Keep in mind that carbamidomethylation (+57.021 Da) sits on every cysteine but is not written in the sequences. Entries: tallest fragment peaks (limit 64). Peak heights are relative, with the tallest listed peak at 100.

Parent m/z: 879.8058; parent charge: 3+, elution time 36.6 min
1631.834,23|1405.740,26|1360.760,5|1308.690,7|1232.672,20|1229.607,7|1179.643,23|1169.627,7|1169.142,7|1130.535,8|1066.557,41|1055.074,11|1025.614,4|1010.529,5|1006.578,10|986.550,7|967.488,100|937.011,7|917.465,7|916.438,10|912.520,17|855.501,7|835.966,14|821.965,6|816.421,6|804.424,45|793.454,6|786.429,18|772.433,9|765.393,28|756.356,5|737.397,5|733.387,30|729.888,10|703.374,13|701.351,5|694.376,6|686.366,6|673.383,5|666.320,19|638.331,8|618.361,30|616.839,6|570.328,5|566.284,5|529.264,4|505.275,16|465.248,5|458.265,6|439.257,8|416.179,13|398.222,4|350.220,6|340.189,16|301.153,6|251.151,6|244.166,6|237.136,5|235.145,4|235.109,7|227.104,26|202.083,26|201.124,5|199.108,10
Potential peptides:
#1 SNVDLHVLKPEPELVYADLGSSVR 0.99
Modified residues: none
Chemical formula: C117H189N31O38
Theoretical neutral mass: 2636.3810 Da
Precursor mass error: +5.5 ppm
Explained intensity: 82%
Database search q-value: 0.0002
Organism: Equus caballus
Neutral mass: 2636.396 Da
Assignments:
505.275	y5
618.361	y6
733.387	y7
804.424	y8
967.488	y9
1066.557	y10
1179.643	y11
1308.690	y12
1405.740	y13
703.374	y13 2+
1631.834	y15
816.421	y15 2+
937.011	y17 2+
986.550	y18 2+
1055.074	y19 2+
1169.142	y21 2+
202.083	b2
301.153	b3
416.179	b4
529.264	b5
666.320	b6
765.393	b7
1006.578	b9
1232.672	b11
616.839	b11 2+
729.888	b13 2+
786.429	b14 2+
835.966	b15 2+
1010.529	b18 2+
638.331	a6
737.397	a7
199.108	int PE-CO
227.104	int PE
235.109	int YA
237.136	int HV
251.151	int LH
340.189	int PEL
350.220	int LHV
439.257	int PELV
465.248	int VDLH
566.284	int PEPEL

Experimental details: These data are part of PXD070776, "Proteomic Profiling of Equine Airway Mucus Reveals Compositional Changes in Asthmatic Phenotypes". The sample derives from Equus caballus. Experimental condition: material: airway mucus from bronchoalveolar lavage fluid; extract: Alcian Blue precipitated mucus pellet, FASP tryptic digest. The digest was prepared with trypsin. MS instrument: Q Exactive HF | fragmentation: HCD.